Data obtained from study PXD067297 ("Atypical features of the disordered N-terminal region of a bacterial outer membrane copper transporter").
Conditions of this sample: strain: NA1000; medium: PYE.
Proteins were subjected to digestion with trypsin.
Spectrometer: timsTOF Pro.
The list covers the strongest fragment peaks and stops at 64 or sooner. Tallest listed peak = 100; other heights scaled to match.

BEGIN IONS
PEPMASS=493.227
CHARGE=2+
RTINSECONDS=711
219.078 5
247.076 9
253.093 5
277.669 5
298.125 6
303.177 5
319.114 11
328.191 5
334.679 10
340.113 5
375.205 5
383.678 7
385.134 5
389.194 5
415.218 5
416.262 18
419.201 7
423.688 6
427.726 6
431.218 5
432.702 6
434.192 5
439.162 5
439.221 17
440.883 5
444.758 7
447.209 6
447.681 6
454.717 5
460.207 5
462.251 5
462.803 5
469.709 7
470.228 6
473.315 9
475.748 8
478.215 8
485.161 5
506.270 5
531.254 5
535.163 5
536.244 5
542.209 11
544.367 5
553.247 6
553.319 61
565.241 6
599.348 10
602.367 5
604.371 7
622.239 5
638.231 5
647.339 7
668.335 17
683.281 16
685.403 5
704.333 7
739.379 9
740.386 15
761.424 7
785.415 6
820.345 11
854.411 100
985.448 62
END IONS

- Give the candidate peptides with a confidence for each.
  MDADHLQR, very strong

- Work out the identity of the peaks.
  303.177 y2 +QR; 416.262 y3 +L; 553.319 y4 +H; 334.679 y5²⁺ +D; 739.379 y6 +A; 854.411 y7 +D; 247.076 b2 +MD; 683.281 b6; 419.201 y7-NH3²⁺; 219.078 a2; 985.448 precursor

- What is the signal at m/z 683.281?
  Peak at m/z 683.281, assigned b6: the first 6 residues (MDADHL), charge 1+.

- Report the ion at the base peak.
  mz=854.411; ion=y7; description=the last 7 residues (DADHLQR), charge 1+

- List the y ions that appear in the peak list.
  y2, y3, y4, y5, y6 and y7.

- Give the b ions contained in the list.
  b2 and b6.